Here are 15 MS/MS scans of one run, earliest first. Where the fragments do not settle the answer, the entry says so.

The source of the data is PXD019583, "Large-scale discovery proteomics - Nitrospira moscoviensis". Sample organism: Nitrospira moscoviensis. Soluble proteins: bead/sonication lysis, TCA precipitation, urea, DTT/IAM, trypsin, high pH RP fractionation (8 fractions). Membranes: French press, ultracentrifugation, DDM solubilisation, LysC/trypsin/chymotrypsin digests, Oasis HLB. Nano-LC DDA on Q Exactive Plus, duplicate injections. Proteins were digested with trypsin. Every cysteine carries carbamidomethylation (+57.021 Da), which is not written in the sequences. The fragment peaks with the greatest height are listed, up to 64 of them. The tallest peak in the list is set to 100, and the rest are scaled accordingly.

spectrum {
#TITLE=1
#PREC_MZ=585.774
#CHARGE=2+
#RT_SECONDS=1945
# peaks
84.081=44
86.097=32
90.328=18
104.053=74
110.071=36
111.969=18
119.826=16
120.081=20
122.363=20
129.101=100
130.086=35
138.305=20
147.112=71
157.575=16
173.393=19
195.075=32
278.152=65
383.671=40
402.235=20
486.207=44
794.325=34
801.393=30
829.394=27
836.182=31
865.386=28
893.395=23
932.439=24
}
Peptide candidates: {"M[+15.9949]MRDPFVMK": 0.60, "MM[+15.9949]RDPFVMK": 0.30}
The fragments leave the site open.
Observed mass: 1169.533 Da
Fragment annotation (top candidate): y1 = 147.112, y2 = 278.152, b6 = 794.325, b7 = 893.395, y1-H2O = 129.101, y1-NH3 = 130.086, immonium K-NH3 = 84.081, immonium M = 104.053, immonium F = 120.081

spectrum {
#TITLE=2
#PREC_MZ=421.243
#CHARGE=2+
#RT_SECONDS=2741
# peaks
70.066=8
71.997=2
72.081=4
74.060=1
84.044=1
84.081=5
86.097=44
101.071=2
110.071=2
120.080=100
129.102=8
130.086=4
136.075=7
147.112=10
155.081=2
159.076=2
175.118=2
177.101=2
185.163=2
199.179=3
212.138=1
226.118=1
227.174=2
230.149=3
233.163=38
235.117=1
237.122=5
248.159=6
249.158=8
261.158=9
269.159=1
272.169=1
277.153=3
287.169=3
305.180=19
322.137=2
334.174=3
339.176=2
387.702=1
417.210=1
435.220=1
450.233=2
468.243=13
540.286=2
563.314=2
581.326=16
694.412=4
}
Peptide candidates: {"FLLYGTK": 0.99}
Formula: C42H64N8O10
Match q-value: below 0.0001
Observed mass: 840.471 Da
Stretches of unproven order: none
Fragment annotation: y1 = 147.112, y2 = 248.159, y3 = 305.180, y4 = 468.243, y5 = 581.326, y6 = 694.412, b2 = 261.158, y1-H2O = 129.102, y1-NH3 = 130.086, y2-H2O = 230.149, y3-H2O = 287.169, y4-H2O = 450.233, y5-H2O = 563.314, a2 = 233.163, int GT = 159.076, int LL-CO = 199.179, int LL = 227.174, int LY-CO = 249.158, int LY = 277.153, int YGT = 322.137, int LYG = 334.174, int LYGT = 435.220, immonium T = 74.060, immonium K-NH3 = 84.081, immonium L/I = 86.097, immonium F = 120.080, immonium Y = 136.075

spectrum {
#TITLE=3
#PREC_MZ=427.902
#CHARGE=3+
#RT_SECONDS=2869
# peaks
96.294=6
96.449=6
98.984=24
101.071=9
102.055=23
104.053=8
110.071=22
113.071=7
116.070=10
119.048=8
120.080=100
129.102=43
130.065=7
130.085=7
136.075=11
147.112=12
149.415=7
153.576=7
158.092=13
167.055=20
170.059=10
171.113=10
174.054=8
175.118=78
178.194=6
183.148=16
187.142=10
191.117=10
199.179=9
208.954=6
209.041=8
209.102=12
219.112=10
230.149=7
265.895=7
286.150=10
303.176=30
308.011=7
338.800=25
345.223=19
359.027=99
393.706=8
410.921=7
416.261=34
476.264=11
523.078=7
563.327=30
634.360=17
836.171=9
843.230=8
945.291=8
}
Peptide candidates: {"TKAFAEAFLQR": 0.99}
Formula: C59H92N16O16
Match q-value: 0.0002
Observed mass: 1280.684 Da
Stretches of unproven order: T1-K2, A3-E6
Fragment annotation: y1 = 175.118, y2 = 303.176, y3 = 416.261, y4 = 563.327, y5 = 634.360, b2 = 230.149, y1-NH3 = 158.092, y2-NH3 = 286.150, immonium Q = 101.071, immonium E = 102.055, immonium F = 120.080

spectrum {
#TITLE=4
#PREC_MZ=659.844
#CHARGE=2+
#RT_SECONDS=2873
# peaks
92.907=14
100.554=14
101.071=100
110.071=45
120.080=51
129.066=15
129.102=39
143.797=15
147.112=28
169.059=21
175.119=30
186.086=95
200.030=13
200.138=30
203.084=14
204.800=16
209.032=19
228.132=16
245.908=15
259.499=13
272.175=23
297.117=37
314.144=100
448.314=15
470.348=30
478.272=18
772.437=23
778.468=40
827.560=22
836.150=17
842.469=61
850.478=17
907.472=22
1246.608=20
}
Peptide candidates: {"GQQVPM[+15.9949]ALAM[+15.9949]LK": 0.90}
Formula: C56H99N15O17S2
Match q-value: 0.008
Observed mass: 1317.673 Da
Stretches of unproven order: G1-Q2, V4-L8, A9-L11
Fragment annotation: y1 = 147.112, y4 = 478.272, b2 = 186.086, b3 = 314.144, y1-H2O = 129.102, b2-NH3 = 169.059, b3-NH3 = 297.117, immonium Q = 101.071

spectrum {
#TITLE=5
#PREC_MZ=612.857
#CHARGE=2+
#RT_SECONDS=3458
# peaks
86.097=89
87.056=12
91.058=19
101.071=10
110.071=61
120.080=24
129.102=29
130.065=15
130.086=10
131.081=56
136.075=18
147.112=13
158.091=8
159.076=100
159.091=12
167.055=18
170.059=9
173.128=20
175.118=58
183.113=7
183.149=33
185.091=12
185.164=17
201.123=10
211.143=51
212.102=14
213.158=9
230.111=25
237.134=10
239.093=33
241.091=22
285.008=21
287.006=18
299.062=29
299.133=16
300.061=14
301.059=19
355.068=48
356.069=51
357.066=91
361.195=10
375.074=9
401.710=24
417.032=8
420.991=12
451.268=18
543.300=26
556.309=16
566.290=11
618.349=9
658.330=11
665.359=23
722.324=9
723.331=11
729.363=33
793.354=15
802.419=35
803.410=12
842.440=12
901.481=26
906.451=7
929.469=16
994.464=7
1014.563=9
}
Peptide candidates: {"LPLVHVDLYR": 0.99}
Formula: C58H93N15O14
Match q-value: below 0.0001
Observed mass: 1223.699 Da
Stretches of unproven order: L8-Y9
Fragment annotation: y1 = 175.118, y3 = 451.268, y4 = 566.290, y5 = 665.359, y6 = 802.419, y6++ = 401.710, y7 = 901.481, y8 = 1014.563, y9++ = 556.309, b2 = 211.143, y1-NH3 = 158.091, a2 = 183.149, immonium L/I = 86.097, immonium H = 110.071, immonium Y = 136.075

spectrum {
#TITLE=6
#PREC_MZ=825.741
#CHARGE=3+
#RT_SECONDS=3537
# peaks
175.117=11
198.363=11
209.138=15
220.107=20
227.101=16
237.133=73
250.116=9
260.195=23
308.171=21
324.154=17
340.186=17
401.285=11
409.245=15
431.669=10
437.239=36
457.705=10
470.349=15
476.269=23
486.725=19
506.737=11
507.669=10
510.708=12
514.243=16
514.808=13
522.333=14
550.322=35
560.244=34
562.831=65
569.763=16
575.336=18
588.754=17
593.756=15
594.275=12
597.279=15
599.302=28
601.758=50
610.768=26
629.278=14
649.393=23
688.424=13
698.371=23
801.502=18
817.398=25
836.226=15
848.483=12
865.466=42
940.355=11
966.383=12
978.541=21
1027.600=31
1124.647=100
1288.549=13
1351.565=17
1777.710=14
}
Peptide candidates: {"VHAGPHVCGGM[+15.9949]TMPPEIIVSEIK": 0.98}
Formula: C107H175N29O32S3
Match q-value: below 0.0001
Observed mass: 2474.201 Da
Stretches of unproven order: V1-H2, G4-H6, C8-G10, P15-E16, S20-E21, I22-K23
Fragment annotation: y2 = 260.195, y4 = 476.269, y5 = 575.336, y6 = 688.424, y7 = 801.502, y9 = 1027.600, y10 = 1124.647, y10++ = 562.831, b2 = 237.133, b3 = 308.171, b6 = 599.302, b7 = 698.371, b10++ = 486.725, b11++ = 560.244, b12++ = 610.768, b13 = 1351.565, b12-H2O++ = 601.758, a2 = 209.138, int PE = 227.101, int PPE = 324.154, int PEI = 340.186, int PPEI = 437.239, int PPEII = 550.322, int PPEIIV = 649.393

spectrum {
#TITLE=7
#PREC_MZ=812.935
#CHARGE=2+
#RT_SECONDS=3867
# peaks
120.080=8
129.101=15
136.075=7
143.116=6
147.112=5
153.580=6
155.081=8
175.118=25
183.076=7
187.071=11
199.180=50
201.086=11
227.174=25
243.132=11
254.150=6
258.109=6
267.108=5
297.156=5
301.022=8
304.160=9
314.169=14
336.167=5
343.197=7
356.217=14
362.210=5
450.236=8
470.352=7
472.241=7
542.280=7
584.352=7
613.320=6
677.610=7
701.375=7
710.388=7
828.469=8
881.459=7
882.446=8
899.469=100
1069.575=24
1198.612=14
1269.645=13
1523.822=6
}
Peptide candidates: {"LLEAEGIPTHFIER": 0.99}
Formula: C74H117N19O22
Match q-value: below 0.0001
Observed mass: 1623.855 Da
Stretches of unproven order: P8-T9, H10-I12
Fragment annotation: y1 = 175.118, y2 = 304.160, y5 = 701.375, y7 = 899.469, y7++ = 450.236, y9 = 1069.575, y10 = 1198.612, y11 = 1269.645, b2 = 227.174, b3 = 356.217, b6 = 613.320, y7-H2O = 881.459, y7-NH3 = 882.446, a2 = 199.180, int EA-H2O = 183.076, int EG = 187.071, int EA = 201.086, int LE = 243.132, int AEG = 258.109, int LEA = 314.169, int PTH = 336.167, immonium F = 120.080

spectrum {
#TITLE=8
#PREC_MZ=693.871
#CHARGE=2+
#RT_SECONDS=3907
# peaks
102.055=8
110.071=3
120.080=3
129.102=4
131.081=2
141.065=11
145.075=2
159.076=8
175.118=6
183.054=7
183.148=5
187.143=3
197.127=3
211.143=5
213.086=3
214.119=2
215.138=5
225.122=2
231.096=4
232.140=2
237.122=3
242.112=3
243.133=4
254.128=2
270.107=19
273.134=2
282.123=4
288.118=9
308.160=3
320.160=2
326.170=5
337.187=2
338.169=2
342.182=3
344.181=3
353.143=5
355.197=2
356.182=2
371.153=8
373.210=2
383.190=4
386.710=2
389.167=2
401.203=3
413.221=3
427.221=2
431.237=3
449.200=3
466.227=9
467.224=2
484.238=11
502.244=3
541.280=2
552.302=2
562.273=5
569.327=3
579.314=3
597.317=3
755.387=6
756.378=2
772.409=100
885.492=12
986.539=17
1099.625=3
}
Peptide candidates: {"GTELTIPIMAQGR": 0.99}
Formula: C59H103N17O19S
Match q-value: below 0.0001
Observed mass: 1385.727 Da
Stretches of unproven order: G1-T2, P7-I8, A10-Q11
Fragment annotation: y1 = 175.118, y2 = 232.140, y4 = 431.237, y5 = 562.273, y7 = 772.409, y7++ = 386.710, y8 = 885.492, y9 = 986.539, y10 = 1099.625, b2 = 159.076, b3 = 288.118, b4 = 401.203, b5 = 502.244, y4-H2O = 413.221, y7-NH3 = 755.387, b2-H2O = 141.065, b3-H2O = 270.107, b4-H2O = 383.190, b5-H2O = 484.238, b6-H2O = 597.317, a2 = 131.081, a4 = 373.210, int IP-CO = 183.148, int LT-CO = 187.143, int LT-H2O = 197.127, int IP = 211.143, int TE-H2O = 213.086, int LT = 215.138, int EL-H2O = 225.122, int TE = 231.096, int EL = 243.133, int TEL-H2O = 326.170, int PIM = 342.182, int TEL = 344.181, int PIMAQ = 541.280, immonium E = 102.055

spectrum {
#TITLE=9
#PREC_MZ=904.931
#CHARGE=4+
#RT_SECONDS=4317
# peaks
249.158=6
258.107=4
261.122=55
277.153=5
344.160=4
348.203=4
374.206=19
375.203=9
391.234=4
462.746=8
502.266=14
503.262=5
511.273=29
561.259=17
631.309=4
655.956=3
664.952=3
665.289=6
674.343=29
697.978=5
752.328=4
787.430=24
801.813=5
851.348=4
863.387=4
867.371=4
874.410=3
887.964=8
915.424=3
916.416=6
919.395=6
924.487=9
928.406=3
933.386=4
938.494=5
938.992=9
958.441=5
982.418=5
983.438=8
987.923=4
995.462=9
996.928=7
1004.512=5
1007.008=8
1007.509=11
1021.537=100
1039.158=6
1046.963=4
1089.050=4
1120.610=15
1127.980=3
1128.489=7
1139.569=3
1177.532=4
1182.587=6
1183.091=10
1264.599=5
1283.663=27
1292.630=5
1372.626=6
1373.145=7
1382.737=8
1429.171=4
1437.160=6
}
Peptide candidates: {"LEPYLQECGYSTYHTGPTHVYVPHLIGEEAR": 0.99}
Formula: C163H238N42O50S
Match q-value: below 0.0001
Observed mass: 3615.695 Da
Stretches of unproven order: L1-Q6, G9-Y10, S11-Y13, G16-H19, G27-E28, E29-R31
Fragment annotation: y3 = 375.203, y5 = 561.259, y6 = 674.343, y7 = 787.430, y8 = 924.487, y8++ = 462.746, y9 = 1021.537, y9++ = 511.273, y10 = 1120.610, y10+++ = 374.206, y11 = 1283.663, y12 = 1382.737, y16++ = 887.964, y17++ = 938.494, y18++ = 1007.008, y21++ = 1182.587, y23++ = 1292.630, y24++ = 1372.626, y24+++ = 915.424, y25++ = 1437.160, y25+++ = 958.441, y9-NH3 = 1004.512, y9-H2O++ = 502.266, int YL-CO = 249.158, int QE = 258.107, int PY = 261.122, int YL = 277.153, int PHL = 348.203, int PYLQE = 631.309, y17++ M+1 = 938.992, y18++ M+1 = 1007.509, y21++ M+1 = 1183.091

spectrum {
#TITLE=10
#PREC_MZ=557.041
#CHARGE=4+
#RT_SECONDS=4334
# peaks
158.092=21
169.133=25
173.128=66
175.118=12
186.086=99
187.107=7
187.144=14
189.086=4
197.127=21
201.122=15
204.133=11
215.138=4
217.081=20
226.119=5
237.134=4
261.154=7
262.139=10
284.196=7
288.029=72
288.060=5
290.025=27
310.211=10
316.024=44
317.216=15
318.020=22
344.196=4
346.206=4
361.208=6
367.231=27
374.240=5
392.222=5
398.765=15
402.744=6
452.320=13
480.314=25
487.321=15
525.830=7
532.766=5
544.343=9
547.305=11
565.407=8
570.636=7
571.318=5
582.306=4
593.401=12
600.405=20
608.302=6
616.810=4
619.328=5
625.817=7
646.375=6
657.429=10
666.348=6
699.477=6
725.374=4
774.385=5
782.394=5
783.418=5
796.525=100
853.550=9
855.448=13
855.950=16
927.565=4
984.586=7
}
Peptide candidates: {"SLTDVPGRWESLTHVSVVDK": 0.90}
Formula: C98H157N27O32
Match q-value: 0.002
Observed mass: 2224.135 Da
Stretches of unproven order: S1-L2, T3-V5, P6-T13, S16-V17, D19-K20
Fragment annotation: y2 = 262.139, y3 = 361.208, y5 = 547.305, y6 = 646.375, y7++ = 392.222, y15++ = 855.448, y15+++ = 570.636, b2 = 201.122, a2 = 173.128, y15++ M+1 = 855.950

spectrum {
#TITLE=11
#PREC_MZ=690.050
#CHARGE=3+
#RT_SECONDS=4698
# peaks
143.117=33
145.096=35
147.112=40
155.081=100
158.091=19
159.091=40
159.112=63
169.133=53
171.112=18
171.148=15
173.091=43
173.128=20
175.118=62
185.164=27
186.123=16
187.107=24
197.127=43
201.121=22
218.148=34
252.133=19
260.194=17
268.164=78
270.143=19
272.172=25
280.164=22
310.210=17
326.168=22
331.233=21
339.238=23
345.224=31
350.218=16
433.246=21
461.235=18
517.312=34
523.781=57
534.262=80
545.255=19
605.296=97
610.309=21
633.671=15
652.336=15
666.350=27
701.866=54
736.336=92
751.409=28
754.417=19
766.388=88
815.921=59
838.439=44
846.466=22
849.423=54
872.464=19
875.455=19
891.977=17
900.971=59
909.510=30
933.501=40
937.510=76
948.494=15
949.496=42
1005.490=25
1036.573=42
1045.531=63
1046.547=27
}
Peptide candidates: {"TAIPRPDSVVVSDTIWIAK": 0.99}
Formula: C94H154N24O28
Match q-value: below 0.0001
Observed mass: 2067.128 Da
Stretches of unproven order: T1-A2, P4-D7, D13-I15
Fragment annotation: y1 = 147.112, y2 = 218.148, y3 = 331.233, y4 = 517.312, y7 = 846.466, y8 = 933.501, y16++ = 891.977, b2 = 173.091, b7 = 751.409, b8 = 838.439, b9 = 937.510, b10 = 1036.573, y2-NH3 = 201.121, b2-H2O = 155.081, b3-H2O = 268.164, a2 = 145.096, a9 = 909.510, int PRPDSV = 652.336, immonium W = 159.091

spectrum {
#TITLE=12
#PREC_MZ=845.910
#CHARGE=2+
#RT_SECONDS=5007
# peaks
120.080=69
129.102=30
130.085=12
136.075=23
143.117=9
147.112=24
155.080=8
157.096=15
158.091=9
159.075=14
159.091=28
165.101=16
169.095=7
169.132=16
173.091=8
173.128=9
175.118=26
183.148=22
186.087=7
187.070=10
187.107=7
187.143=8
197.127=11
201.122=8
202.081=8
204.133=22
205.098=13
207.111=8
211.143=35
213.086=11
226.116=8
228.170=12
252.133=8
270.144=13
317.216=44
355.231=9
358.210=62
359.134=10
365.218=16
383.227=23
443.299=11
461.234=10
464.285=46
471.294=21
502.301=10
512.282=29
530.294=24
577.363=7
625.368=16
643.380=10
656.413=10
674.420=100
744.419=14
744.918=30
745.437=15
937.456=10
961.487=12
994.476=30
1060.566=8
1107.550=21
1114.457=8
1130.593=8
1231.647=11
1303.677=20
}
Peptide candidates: {"DANSPVIGGWMTSSLR": 0.90}
Formula: C72H115N21O24S
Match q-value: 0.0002
Observed mass: 1689.805 Da
Stretches of unproven order: D1-A2, N3-S4, P5-V6, G9-L15
Fragment annotation: y1 = 175.118, y8 = 937.456, y9 = 994.476, y10 = 1107.550, y12 = 1303.677, b2 = 187.070, y1-NH3 = 158.091, y3-NH3 = 358.210, a2 = 159.075, immonium W = 159.091

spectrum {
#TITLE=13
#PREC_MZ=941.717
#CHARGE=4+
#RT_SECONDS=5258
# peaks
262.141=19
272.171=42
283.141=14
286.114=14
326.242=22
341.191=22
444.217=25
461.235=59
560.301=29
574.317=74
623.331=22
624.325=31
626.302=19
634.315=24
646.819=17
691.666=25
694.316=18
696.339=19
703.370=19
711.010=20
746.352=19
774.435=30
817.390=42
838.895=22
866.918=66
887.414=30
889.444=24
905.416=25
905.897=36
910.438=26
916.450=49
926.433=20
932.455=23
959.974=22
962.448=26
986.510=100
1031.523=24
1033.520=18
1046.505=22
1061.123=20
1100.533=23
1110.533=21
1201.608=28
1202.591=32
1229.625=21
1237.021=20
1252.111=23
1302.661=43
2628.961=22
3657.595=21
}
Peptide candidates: {"LEGGEDVSLHIHGSAMVVSATGAAATTTNPDTIVAQDK": 0.90}
Formula: C158H259N45O59S
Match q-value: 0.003
Observed mass: 3762.839 Da
Stretches of unproven order: L1-M16, A20-T26, T28-N29, P30-D31, T32-I33, A35-Q36, D37-K38
Fragment annotation: y2 = 262.141, y4 = 461.235, y5 = 560.301, y7 = 774.435, y9 = 986.510, y11 = 1201.608, y12 = 1302.661, b16++ = 817.390, b17++ = 866.918, b18++ = 916.450, b19++ = 959.974, y4-NH3 = 444.217

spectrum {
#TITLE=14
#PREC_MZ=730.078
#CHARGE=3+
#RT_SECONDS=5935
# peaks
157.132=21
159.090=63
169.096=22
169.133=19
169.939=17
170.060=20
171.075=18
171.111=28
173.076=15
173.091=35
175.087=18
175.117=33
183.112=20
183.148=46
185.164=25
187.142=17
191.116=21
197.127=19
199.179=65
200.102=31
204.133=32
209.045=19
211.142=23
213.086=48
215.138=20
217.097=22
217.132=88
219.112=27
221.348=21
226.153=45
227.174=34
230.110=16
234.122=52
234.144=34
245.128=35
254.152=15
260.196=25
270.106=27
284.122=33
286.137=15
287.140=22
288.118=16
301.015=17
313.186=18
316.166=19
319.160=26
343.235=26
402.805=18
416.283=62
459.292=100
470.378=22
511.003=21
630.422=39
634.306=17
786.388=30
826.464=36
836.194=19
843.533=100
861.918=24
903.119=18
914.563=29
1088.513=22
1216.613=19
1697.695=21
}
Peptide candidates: {"LLAQTEGIFAETAGGVTIGVLK": 0.90}
Formula: C99H166N24O31
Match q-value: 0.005
Observed mass: 2187.212 Da
Stretches of unproven order: A3-I8, F9-T12, G14-V16, T17-I18, G19-V20, L21-K22
Fragment annotation: y2 = 260.196, y4 = 416.283, y6 = 630.422, y9 = 843.533, y10 = 914.563, b2 = 227.174, b8 = 826.464, a2 = 199.179, int TAG = 230.110, int TEG-H2O = 270.106, int TEG = 288.118, int LAQ = 313.186

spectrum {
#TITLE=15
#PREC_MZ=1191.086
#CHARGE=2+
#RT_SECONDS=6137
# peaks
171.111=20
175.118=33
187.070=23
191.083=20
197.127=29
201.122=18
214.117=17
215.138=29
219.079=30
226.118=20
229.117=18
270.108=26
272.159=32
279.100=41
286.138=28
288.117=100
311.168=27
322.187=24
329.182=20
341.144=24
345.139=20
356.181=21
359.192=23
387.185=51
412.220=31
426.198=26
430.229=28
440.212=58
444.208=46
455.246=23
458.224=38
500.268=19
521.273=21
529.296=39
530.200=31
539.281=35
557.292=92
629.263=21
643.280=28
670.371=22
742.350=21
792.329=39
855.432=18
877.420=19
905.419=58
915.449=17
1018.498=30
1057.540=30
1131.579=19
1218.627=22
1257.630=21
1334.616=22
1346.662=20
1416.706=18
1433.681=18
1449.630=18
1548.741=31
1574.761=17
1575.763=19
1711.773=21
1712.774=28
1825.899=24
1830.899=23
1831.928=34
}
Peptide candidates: {"GITGEVIYVDGGYHILGSLASME": 0.99}
Formula: C106H165N25O35S
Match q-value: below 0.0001
Observed mass: 2380.157 Da
Stretches of unproven order: G1-I2, V9-D10, G11-Y13, H14-I15, L16-S18, L19-S21, M22-E23
Fragment annotation: y2 = 279.100, y10 = 1057.540, y13 = 1334.616, y15 = 1548.741, y16 = 1711.773, b2 = 171.111, b3 = 272.159, b4 = 329.182, b5 = 458.224, b6 = 557.292, b7 = 670.371, b15 = 1574.761, b18 = 1831.928, b4-H2O = 311.168, b5-H2O = 440.212, b6-H2O = 539.281, a5 = 430.229, a6 = 529.296, int TGE-H2O = 270.108, int GEV = 286.138, int TGE = 288.117, int SLAS = 359.192, int TGEV = 387.185, b15 M+1 = 1575.763, y16 M+1 = 1712.774